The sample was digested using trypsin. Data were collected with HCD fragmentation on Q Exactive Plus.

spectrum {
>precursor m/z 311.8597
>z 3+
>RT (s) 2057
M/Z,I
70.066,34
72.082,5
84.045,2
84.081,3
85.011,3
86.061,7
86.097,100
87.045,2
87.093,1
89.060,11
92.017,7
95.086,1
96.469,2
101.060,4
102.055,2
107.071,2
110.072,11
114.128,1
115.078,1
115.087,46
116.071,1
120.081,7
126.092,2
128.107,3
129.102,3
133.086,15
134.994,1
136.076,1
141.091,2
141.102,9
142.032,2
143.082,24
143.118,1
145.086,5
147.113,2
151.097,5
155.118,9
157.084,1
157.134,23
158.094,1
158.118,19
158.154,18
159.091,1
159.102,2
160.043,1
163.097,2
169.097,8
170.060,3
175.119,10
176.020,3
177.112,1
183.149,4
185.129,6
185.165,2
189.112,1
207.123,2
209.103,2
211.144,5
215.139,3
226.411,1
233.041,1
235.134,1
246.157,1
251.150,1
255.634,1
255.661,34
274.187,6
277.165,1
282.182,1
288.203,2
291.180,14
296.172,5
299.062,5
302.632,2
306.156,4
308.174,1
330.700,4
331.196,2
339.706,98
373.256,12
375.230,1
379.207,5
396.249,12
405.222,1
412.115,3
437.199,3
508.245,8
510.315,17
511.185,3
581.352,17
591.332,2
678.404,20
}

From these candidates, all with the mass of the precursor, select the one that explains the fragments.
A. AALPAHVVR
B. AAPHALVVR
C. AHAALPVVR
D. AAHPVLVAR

A. Ion matches (b and y): 11 for A, 6 for B, 5 for C and 4 for D.

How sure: high, 99%
Labelled peaks: P immonium at 70.066; V immonium at 72.082; L/I immonium at 86.097; H immonium at 110.072; a2 at 115.087; internal PA-CO at 141.102; b2 at 143.082; internal AL-CO at 157.134; y1-NH3 at 158.094; internal PA at 169.097; y1 at 175.119; internal LP-CO at 183.149; internal AL at 185.129; internal AH at 209.103; internal LP at 211.144; y4^2+ at 255.661; y2 at 274.187; internal ALP at 282.182; y5^2+ at 291.180; internal PAH at 306.156; internal AHV at 308.174; y6-NH3^2+ at 331.196; y6^2+ at 339.706; y3 at 373.256; y7^2+ at 396.249; internal PAHV at 405.222; y4 at 510.315; y5 at 581.352; y6 at 678.404